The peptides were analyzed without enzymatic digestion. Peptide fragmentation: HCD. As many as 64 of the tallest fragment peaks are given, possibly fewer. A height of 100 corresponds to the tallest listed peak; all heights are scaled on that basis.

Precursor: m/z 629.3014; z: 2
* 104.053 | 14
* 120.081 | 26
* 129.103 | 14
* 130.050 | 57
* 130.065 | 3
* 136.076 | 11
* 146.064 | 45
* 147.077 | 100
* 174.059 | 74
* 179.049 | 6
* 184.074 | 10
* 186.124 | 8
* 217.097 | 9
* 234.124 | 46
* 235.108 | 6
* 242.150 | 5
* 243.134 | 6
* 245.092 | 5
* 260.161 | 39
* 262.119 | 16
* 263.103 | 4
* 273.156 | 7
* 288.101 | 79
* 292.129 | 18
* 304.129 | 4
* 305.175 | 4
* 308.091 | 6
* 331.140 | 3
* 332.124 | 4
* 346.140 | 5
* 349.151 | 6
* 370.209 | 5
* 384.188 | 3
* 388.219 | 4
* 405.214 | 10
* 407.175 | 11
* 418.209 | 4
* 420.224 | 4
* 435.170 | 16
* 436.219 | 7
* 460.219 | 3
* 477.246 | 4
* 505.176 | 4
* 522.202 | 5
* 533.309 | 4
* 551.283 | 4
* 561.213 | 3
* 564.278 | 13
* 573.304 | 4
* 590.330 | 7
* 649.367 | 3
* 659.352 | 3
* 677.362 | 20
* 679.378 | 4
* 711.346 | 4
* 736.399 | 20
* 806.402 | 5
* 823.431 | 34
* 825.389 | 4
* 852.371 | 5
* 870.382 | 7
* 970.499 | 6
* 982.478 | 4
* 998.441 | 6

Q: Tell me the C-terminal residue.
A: Glutamine, symbol Q.

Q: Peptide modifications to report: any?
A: Yes, it bears acetylation on the N-terminus.

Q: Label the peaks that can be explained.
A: 147.077 (y1); 260.161 (y2); 388.219 (y3); 551.283 (y4); 679.378 (y5); 736.399 (y6); 823.431 (y7); 970.499 (y8); 174.059 (b1); 288.101 (b2); 435.170 (b3); 522.202 (b4); 870.382 (b7); 998.441 (b8); 130.050 (y1-NH3); 242.150 (y2-H2O); 243.134 (y2-NH3); 370.209 (y3-H2O); 806.402 (y7-NH3); 505.176 (b4-NH3); 561.213 (b5-H2O); 852.371 (b7-H2O); 146.064 (a1); 407.175 (a3); 186.124 (internal GK); 217.097 (internal FS-H2O); 234.124 (internal NF-CO); 235.108 (internal FS); 262.119 (internal NF); 273.156 (internal SGK); 292.129 (internal YQ); 331.140 (internal NFS-H2O); 349.151 (internal NFS); 405.214 (internal YQL); 420.224 (internal KYQ); 436.219 (internal SGKY); 477.246 (internal GKYQ); 533.309 (internal KYQL); 104.053 (Imm-M); 120.081 (Imm-F); 136.076 (Imm-Y)

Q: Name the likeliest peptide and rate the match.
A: {"[+42.0106]-MNFSGKYQLQ": "99%"}

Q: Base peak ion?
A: m/z 147.077 is due to y1, that is, the last residue (Q), charge 1+.

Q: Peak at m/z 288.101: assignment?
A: The peak at m/z 288.101 belongs to b2, i.e. the first 2 residues (MN), charge 1+.